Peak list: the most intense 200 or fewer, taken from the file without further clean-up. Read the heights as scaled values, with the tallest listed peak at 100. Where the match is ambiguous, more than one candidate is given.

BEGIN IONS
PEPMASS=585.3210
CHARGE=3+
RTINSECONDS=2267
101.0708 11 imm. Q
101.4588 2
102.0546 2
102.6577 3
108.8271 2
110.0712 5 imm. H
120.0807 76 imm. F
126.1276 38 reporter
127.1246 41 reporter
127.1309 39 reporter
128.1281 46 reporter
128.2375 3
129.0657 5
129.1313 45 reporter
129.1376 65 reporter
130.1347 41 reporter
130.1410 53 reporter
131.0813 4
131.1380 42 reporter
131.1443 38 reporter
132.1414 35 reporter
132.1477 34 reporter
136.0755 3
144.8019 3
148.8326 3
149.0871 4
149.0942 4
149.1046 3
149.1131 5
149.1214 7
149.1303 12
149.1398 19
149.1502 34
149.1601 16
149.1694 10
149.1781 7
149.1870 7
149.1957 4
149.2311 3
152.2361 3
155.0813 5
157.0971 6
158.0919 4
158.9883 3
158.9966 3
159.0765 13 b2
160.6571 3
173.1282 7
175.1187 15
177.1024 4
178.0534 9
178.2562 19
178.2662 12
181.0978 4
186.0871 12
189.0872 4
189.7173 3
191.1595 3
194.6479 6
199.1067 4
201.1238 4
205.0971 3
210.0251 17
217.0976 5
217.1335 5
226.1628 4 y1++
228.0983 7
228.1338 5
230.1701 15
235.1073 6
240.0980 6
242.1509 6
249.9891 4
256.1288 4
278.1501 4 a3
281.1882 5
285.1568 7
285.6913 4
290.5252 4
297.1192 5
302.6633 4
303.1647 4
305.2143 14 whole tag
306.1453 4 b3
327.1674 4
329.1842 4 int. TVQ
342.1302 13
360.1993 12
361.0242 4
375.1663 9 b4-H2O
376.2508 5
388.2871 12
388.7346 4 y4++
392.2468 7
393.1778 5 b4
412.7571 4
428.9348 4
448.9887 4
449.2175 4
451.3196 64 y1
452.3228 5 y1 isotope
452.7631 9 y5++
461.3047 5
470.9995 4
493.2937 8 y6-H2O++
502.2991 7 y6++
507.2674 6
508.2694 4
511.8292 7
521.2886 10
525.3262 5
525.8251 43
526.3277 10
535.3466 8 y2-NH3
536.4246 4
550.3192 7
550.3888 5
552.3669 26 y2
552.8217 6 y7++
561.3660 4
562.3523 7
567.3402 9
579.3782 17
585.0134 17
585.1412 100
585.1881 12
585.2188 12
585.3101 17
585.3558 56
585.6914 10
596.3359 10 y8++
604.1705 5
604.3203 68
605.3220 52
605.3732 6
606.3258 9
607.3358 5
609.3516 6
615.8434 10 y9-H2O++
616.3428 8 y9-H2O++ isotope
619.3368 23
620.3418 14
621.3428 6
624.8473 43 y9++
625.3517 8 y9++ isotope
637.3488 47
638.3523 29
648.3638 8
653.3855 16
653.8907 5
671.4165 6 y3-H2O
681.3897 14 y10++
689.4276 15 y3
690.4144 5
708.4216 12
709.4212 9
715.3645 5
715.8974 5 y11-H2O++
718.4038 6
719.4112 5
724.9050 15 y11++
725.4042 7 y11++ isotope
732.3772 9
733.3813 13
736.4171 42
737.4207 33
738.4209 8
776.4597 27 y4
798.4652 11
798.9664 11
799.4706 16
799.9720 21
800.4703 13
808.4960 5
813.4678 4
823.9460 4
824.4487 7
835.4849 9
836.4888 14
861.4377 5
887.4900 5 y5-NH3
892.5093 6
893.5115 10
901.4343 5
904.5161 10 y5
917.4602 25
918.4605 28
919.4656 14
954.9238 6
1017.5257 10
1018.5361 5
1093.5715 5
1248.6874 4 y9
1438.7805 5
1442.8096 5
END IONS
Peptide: TGFSLGSTVQSHTK[+304.2071], very high, 99%
Explained intensity: 39%
Cleavages seen: 12 of 13
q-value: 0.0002
Stretches of unproven order: T1-G2

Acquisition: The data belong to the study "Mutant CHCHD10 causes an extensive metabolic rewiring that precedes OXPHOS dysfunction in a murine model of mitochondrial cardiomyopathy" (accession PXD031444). Organism: Mus musculus. The sample: material: heart. The proteins were cleaved with trypsin. Mass spectrometer Orbitrap Fusion Lumos, fragmentation HCD.